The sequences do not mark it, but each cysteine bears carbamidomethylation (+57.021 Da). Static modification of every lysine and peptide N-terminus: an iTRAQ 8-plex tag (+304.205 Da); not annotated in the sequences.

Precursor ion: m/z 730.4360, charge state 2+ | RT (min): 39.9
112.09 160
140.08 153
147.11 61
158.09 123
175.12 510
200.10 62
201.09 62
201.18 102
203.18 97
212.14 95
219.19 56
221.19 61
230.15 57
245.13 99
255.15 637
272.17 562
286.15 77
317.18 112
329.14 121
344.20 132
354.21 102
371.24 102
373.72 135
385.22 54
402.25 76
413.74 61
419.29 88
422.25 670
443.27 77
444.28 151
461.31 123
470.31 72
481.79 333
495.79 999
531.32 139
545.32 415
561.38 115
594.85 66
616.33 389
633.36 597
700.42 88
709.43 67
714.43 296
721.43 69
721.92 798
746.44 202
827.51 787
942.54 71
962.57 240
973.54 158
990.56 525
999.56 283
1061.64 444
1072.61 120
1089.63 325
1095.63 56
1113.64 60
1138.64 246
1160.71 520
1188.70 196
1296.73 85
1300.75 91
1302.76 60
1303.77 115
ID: RGDLPFVVPR
Certainty: 99%
Intensity explained: 78%
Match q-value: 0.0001
Residues whose order the peaks leave open: none
Annotation: 112.09 (imm R-NH3) | 158.09 (y1-NH3+) | 175.12 (y1+) | 245.13 (internal PF) | 255.15 (y2-NH3+) | 272.17 (y2+) | 344.20 (internal PFV) | 354.21 (y3-NH3+) | 371.24 (y3+) | 413.74 (b5-NH3++) | 422.25 (b5++) | 443.27 (internal PFVV) | 461.31 (b1+) | 470.31 (y4+) | 495.79 (b6++) | 545.32 (b7++) | 594.85 (b8++) | 616.33 (b3-NH3+) | 633.36 (b3+) | 714.43 (y6+) | 721.43 (prec-H2O++) | 721.92 (prec-NH3++) | 746.44 (b4+) | 827.51 (y7+) | 942.54 (y8+) | 962.57 (a6+) | 973.54 (b6-NH3+) | 990.56 (b6+) | 999.56 (y9+) | 1061.64 (a7+) | 1072.61 (b7-NH3+) | 1089.63 (b7+) | 1160.71 (a8+) | 1188.70 (b8+)

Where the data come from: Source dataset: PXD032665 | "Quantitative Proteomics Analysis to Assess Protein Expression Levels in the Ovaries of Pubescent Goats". The sample is from Capra hircus. Sample details: strain: Anhui white goat; material: ovary; itraq mix: prepubertal and pubertal ovaries. Digestion: trypsin. Analysis was carried out on Q Exactive HF.